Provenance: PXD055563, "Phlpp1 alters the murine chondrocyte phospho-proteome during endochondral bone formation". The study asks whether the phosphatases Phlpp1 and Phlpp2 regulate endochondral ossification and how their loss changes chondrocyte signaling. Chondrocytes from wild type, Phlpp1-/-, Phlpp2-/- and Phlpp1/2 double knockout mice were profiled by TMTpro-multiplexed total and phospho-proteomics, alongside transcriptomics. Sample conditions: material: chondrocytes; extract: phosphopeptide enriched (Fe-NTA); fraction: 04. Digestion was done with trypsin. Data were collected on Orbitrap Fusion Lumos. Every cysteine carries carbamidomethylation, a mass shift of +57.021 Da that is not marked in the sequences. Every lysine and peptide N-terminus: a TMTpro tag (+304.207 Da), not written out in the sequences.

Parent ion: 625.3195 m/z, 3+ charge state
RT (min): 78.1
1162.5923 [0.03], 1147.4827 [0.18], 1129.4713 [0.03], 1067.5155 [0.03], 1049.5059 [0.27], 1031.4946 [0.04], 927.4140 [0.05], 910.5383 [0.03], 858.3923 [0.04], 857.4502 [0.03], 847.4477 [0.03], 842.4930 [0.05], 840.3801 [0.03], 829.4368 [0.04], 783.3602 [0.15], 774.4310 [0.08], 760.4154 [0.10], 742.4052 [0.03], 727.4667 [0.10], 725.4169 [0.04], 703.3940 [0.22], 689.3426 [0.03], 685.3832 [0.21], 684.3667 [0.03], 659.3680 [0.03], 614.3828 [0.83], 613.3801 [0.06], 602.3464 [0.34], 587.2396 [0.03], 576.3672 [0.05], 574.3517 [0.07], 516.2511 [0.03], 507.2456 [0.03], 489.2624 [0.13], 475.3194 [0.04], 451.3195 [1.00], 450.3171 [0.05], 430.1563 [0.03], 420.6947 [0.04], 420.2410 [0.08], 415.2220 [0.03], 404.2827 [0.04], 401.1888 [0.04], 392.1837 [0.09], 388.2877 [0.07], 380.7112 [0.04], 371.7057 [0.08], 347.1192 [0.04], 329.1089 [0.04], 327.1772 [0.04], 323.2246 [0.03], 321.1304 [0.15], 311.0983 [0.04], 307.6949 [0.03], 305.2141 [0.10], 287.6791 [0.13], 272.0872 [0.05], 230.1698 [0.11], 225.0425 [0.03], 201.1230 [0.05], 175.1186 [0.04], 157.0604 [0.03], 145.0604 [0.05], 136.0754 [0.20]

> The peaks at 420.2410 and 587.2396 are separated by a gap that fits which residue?
The gap is 166.9986, which matches serine (S) with phosphorylation, residue mass 166.9984.

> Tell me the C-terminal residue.
That is lysine (K).

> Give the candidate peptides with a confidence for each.
DS[Phospho]LTGSSDLYK 99%

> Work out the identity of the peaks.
{"y1": 451.3195, "y2": 614.3828, "y2^2": 307.6949, "y3": 727.4667, "y4": 842.4930, "b1": 420.2410, "b2": 587.2396, "b5": 858.3923, "b8": 1147.4827, "b2-H3PO4": 489.2624, "b3-H3PO4": 602.3464, "b4-H3PO4": 703.3940, "b4-H2O": 783.3602, "b5-H3PO4": 760.4154, "b5-H2O": 840.3801, "b6-H3PO4": 847.4477, "b6-H2O": 927.4140, "b8-H3PO4": 1049.5059, "b8-H2O": 1129.4713, "b9-H3PO4": 1162.5923, "int(GS)": 145.0604, "int(GSSD)": 347.1192, "int(DLY)": 392.1837, "imm(Y)": 136.0754, "tag ion": 305.2141}